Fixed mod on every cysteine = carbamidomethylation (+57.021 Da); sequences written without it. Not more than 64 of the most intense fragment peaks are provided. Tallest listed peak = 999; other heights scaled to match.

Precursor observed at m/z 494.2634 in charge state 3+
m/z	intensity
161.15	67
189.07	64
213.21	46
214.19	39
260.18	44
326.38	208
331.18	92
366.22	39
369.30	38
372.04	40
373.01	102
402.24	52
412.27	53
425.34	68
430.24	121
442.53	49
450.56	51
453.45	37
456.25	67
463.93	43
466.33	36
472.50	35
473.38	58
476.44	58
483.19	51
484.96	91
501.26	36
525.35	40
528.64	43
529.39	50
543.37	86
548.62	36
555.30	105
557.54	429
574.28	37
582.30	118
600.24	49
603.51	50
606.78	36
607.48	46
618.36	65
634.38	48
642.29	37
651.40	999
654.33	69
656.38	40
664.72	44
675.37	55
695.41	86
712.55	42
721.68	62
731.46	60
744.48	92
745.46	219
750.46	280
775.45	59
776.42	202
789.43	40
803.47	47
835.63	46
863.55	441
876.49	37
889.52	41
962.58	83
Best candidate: STSGDAVLVPEHLR
Certainty: high, 99%
Molecular formula: C63H105N19O22 | Theoretical neutral mass: 1479.7682 Da | Mass error: +0.1 ppm | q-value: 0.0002 | Measured neutral mass: 1479.768 Da | Order not fixed by the main ion series: S1-T2, G4-A6, P10-E11, H12-R14
Assigned peaks: 425.34 y3 | 651.40 y5 | 326.38 y5(2+) | 750.46 y6 | 863.55 y7 | 962.58 y8 | 603.51 y11(2+) | 189.07 b2 | 618.36 b7 | 731.46 b8 | 366.22 b8(2+) | 634.38 y5-NH3 | 430.24 b5-H2O | 501.26 b6-H2O | 161.15 a2

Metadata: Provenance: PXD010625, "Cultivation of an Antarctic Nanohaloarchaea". Conditions of this sample: run type: fraction series; organism: Candidatus Nanohaloarchaeum antarcticus with Halorubrum lacusprofundi (enrichment co-culture); material: cells (whole cell protein extract); extract: SDS-PAGE gel slice, in-gel trypsin digest; fraction: gel slice 95-175 kDa. The proteins were cleaved with trypsin. Instrument used: Orbitrap Fusion Lumos. The fragment scans are low resolution (about ±0.5 m/z).